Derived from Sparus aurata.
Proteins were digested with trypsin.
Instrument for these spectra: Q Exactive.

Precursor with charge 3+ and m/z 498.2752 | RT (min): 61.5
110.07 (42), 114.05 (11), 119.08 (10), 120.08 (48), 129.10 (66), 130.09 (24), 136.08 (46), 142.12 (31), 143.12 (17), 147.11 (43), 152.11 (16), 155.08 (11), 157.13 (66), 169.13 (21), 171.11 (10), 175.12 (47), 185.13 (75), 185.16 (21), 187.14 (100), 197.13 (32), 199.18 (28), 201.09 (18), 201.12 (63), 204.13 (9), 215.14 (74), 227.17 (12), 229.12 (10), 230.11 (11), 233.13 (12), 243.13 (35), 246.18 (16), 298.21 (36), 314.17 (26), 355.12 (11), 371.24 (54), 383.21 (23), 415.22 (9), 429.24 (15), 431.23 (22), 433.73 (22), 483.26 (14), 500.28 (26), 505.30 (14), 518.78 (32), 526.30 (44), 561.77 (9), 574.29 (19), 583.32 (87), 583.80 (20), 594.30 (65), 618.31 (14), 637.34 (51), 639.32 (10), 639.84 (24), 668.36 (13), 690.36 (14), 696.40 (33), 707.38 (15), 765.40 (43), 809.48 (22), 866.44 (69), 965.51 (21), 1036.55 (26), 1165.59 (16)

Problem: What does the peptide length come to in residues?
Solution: 13 residues long.

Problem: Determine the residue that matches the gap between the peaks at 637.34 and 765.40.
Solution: gap=128.06; residue=glutamine (Q); residue mass=128.06

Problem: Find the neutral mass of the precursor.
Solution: Applying (m/z − 1.00728) × 3 yields 1491.804 Da.

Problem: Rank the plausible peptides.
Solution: LTLEAVTQHEPVR
Match probability: 99%

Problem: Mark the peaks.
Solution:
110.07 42 immonium H
114.05 11 ?
119.08 10 ?
120.08 48 ?
129.10 66 ?
130.09 24 ?
136.08 46 ?
142.12 31 ?
143.12 17 ?
147.11 43 ?
152.11 16 ?
155.08 11 ?
157.13 66 ?
169.13 21 ?
171.11 10 ?
175.12 47 y1
185.13 75 ?
185.16 21 ?
187.14 100 a2
197.13 32 b2-H2O
199.18 28 ?
201.09 18 ?
201.12 63 ?
204.13 9 ?
215.14 74 b2
227.17 12 ?
229.12 10 ?
230.11 11 ?
233.13 12 ?
243.13 35 ?
246.18 16 ?
298.21 36 ?
314.17 26 internal LEA
355.12 11 ?
371.24 54 y3
383.21 23 ?
415.22 9 internal TLEA
429.24 15 ?
431.23 22 ?
433.73 22 y7 2+
483.26 14 y8 2+
500.28 26 y4
505.30 14 ?
518.78 32 y9 2+
526.30 44 ?
561.77 9 ?
574.29 19 y10-H2O 2+
583.32 87 ?
583.80 20 ?
594.30 65 ?
618.31 14 ?
637.34 51 y5
639.32 10 ?
639.84 24 y11 2+
668.36 13 ?
690.36 14 y12 2+
696.40 33 ?
707.38 15 ?
765.40 43 y6
809.48 22 ?
866.44 69 y7
965.51 21 y8
1036.55 26 y9
1165.59 16 y10
Probably mixed in: AILLGPPGAGK, 2+, precursor 497.31. Ions: y1 147.11, b2 185.13, y2 204.13, b3 298.21, y5 429.24, y6 526.30, y7 583.32, y8 696.40, y9 809.48